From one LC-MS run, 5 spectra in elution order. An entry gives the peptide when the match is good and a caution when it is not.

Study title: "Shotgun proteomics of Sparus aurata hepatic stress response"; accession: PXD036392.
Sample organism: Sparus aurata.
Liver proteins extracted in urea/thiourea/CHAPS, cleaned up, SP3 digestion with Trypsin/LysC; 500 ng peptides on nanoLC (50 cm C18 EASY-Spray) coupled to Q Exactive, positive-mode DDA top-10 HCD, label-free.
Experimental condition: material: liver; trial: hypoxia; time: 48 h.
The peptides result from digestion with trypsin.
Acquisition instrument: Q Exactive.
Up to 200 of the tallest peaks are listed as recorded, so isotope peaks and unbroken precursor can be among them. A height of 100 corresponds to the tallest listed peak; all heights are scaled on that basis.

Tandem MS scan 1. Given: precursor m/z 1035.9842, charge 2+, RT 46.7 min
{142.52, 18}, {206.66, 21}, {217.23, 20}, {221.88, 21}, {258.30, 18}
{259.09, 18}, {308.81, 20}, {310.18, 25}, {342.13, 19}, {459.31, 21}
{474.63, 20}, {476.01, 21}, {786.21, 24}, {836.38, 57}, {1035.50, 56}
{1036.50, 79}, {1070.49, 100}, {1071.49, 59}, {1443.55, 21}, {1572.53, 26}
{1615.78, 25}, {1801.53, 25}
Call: AQEETIETVPHPADQDYK 0.60
Peak assignments: y2 (310.18); y7 (836.38); y9 (1070.49); y9 iso1 (1071.49)

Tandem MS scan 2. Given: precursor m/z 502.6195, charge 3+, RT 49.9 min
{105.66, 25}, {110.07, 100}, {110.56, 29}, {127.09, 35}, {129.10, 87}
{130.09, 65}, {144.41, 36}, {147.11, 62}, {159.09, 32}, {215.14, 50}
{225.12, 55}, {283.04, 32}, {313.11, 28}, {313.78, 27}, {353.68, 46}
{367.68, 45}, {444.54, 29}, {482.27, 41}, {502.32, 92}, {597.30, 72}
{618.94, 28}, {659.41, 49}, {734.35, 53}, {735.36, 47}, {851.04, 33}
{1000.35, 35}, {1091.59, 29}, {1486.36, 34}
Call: IRPDDHITIQGLK 0.90
Mods: none | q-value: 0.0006 | From protein: Aconitate hydratase, mitochondrial (ACO2, A0A671U3Z9)
Peak assignments: immonium H (110.07); b2-NH3²⁺ (127.09); y1-H2O (129.10); y1-NH3 (130.09); y1 (147.11); int(IT) (215.14); b6²⁺ (367.68); b4 (482.27); b5 (597.30); y6 (659.41); b6 (734.35); b6 iso1 (735.36)

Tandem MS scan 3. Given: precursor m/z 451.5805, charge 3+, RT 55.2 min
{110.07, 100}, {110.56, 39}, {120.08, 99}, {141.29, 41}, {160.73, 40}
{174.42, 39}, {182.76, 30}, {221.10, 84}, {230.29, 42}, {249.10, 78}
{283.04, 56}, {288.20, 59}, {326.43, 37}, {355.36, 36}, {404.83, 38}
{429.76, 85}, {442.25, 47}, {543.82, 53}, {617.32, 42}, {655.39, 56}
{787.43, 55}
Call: EHIDSVLDRIR 0.90
Mods: none | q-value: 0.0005 | From protein: Tubulin alpha chain (TUBA4A, A0A671YEZ2)
Peak assignments: immonium H (110.07); b2-H2O (249.10); y2 (288.20); y7²⁺ (429.76); y9²⁺ (543.82); y5-NH3 (655.39)

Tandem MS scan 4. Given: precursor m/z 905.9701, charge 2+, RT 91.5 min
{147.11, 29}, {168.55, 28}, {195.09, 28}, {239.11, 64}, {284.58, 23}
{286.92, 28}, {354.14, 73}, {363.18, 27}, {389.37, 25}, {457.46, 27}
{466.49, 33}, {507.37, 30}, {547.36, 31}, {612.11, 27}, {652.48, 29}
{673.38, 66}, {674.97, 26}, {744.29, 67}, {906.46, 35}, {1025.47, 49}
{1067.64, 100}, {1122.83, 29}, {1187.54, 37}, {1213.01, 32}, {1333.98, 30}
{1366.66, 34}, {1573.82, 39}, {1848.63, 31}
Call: THDFNEPALIGGDIAIK 0.90
Mods: none | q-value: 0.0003 | From protein: Metalloendopeptidase (LOC115580127, A0A671UHR6)
Peak assignments: y1 (147.11); b2 (239.11); b3 (354.14); y7 (673.38); b6 (744.29); b9 (1025.47); y11 (1067.64)

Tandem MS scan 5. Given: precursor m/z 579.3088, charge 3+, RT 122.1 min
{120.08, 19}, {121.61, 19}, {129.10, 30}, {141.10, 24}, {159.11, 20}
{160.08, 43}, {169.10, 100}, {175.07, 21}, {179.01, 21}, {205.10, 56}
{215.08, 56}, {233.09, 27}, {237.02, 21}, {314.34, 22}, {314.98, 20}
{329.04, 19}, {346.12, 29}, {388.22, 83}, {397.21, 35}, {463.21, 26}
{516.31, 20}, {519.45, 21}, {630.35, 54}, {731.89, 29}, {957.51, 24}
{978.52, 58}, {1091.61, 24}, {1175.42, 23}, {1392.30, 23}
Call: MTMIPAIDSFLKPGSK 0.90
Mods: none | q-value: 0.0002 | From protein: Glutathione S-transferase (LOC115596412, A0A671YM61)
Peak assignments: immonium F (120.08); y1-H2O (129.10); int(PA-CO) (141.10); int(PA) (169.10); a2 (205.10); b2-H2O (215.08); b2 (233.09); b3-H2O (346.12); y4 (388.22); int(PAID) (397.21); int(IDSF) (463.21); y5 (516.31); y12²⁺ (630.35); y9 (978.52); y10 (1091.61)